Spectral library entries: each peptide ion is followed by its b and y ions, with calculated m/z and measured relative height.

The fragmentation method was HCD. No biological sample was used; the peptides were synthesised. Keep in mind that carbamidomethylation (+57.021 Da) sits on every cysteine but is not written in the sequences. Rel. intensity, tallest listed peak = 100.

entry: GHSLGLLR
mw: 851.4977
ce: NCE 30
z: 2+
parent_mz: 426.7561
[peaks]
175.119[50] [y1]
195.088[81] [b2]
282.120[19] [b3]
398.245[11] [y7 2+]
458.309[19] [y4]
571.393[36] [y5]
658.425[100] [y6]

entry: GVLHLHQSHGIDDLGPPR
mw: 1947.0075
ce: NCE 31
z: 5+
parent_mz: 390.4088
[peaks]
157.097[10] [b2]
175.119[51] [y1]
185.116[17] [y3 2+]
213.627[5] [y4 2+]
272.172[100] [y2]
329.195[2] [b6 2+]
356.190[3] [b10 3+]
369.224[59] [y3]
407.240[11] [b4]
426.246[48] [y4]
432.227[11] [b12 3+]
441.738[6] [y8 2+]
470.569[24] [b13 3+]
505.270[3] [b9 2+]
520.324[6] [b5]
533.781[22] [b10 2+]
590.323[6] [b11 2+]
647.836[16] [b12 2+]
657.383[3] [b6]
705.350[57] [b13 2+]

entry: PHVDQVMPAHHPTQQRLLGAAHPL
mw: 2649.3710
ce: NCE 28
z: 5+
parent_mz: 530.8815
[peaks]
132.102[4] [y1]
229.155[79] [y2]
235.119[26] [b2]
289.140[10] [b5 2+]
334.187[5] [b3]
338.674[5] [b6 2+]
366.214[2] [y3]
449.214[11] [b4]
467.937[5] [y13 3+]
513.623[4] [y14 3+]
525.921[4] [b14 3+]
559.310[14] [y15 3+]
565.309[2] [y6]
577.273[59] [b5]
582.989[7] [y16 3+]
615.339[100] [y17 3+]
625.298[1] [b11 2+]
652.875[2] [y12 2+]
658.336[4] [b17 3+]
659.020[17] [y18 3+]
676.341[72] [b6]
692.042[1] [y19 3+]
701.402[35] [y13 2+]
762.396[2] [b21 3+]
769.931[15] [y14 2+]
807.382[3] [b7]
838.461[4] [y15 2+]

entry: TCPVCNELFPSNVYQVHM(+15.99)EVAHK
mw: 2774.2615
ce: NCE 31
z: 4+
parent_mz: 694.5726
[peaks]
147.113[16] [y1]
262.086[30] [b2]
284.172[16] [y2]
355.209[14] [y3]
454.277[5] [y4]
458.207[20] [b4]
483.745[4] [y8 2+]
552.272[29] [y14 3+]
583.320[4] [y5]
618.237[11] [b5]
629.306[14] [y10 2+]
678.840[7] [y11 2+]
730.355[7] [y6]
735.862[14] [y12 2+]
779.378[20] [y13 2+]
827.904[100] [y14 2+]
861.323[44] [b7]
867.414[21] [y7]
901.438[30] [y15 2+]
957.980[6] [y16 2+]
966.483[10] [y8]
974.407[16] [b8]
1094.541[8] [y9]
1121.475[3] [b9]
1257.599[15] [y21 2+]
1257.604[15] [y10]

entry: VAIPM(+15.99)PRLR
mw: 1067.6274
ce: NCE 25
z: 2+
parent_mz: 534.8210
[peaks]
171.113[22] [b2]
175.119[36] [y1]
284.197[15] [b3]
393.226[100] [y6 2+]
449.768[18] [y7 2+]
485.287[8] [y8 2+]
541.357[11] [y4]
785.445[44] [y6]
894.523[10] [b8]

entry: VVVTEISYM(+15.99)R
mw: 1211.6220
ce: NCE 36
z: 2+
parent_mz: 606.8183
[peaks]
175.119[10] [y1]
199.144[100] [b2]
298.213[8] [b3]
322.154[3] [y2]
343.171[1] [y5 2+]
399.260[3] [b4]
458.216[1] [y7 2+]
485.218[6] [y3]
528.303[1] [b5]
572.250[24] [y4]
685.334[24] [y5]
814.376[16] [y6]
915.424[30] [y7]
1014.492[21] [y8]
1113.561[2] [y9]